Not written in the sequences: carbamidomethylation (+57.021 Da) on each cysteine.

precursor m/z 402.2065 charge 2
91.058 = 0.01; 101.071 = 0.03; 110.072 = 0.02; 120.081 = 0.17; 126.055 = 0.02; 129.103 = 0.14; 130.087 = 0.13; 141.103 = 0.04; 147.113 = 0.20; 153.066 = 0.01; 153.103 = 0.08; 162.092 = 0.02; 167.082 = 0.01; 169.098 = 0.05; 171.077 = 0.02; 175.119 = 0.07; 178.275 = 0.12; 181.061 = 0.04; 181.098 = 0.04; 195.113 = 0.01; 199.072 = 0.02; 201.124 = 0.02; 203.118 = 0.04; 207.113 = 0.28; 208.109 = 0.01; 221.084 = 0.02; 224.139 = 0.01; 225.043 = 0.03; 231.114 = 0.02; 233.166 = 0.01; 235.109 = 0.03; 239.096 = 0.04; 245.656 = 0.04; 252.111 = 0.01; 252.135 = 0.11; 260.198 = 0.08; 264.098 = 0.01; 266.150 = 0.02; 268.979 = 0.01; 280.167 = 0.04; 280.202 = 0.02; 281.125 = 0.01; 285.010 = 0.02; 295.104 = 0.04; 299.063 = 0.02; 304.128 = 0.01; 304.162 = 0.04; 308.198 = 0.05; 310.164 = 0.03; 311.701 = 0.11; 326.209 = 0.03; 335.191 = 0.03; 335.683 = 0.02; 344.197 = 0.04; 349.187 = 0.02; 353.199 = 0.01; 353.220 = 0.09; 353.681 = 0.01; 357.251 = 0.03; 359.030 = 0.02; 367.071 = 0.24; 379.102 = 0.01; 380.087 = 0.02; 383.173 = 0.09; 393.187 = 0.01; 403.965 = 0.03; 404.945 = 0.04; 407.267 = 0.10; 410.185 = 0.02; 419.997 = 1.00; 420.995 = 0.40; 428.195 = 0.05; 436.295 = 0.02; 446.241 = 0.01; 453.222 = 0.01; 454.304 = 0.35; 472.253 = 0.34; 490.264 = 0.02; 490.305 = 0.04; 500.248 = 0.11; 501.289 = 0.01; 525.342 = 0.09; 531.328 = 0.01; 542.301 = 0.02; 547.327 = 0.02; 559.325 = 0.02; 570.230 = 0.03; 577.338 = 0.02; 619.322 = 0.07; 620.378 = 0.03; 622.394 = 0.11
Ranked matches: {"T(+79.97)APPLPK": "50%", "T(+79.97)PAPLPK": "40%", "T(+79.97)APPPLK": "5%"}
The order of two neighbouring residues is in doubt.
Fragment annotation, assuming the first: y4+ at 454.304 | y1+ at 147.113 | y1-H2O+ at 129.103 | y1-NH3+ at 130.087 | y6+ at 622.394 | y6++ at 311.701 | b3-H3PO4+ at 252.135 | prec-H3PO4++ at 353.220 | y3+ at 357.251 | b4-H3PO4+ at 349.187 | b6-H3PO4+ at 559.325 | y4-H2O+ at 436.295

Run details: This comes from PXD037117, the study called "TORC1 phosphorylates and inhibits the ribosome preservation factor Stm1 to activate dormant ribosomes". The study's record names Saccharomyces cerevisiae and Homo sapiens. Sample conditions: extract: phosphopeptides (Fe(III)-IMAC enrichment). Mass spectrometer: Orbitrap Fusion Lumos.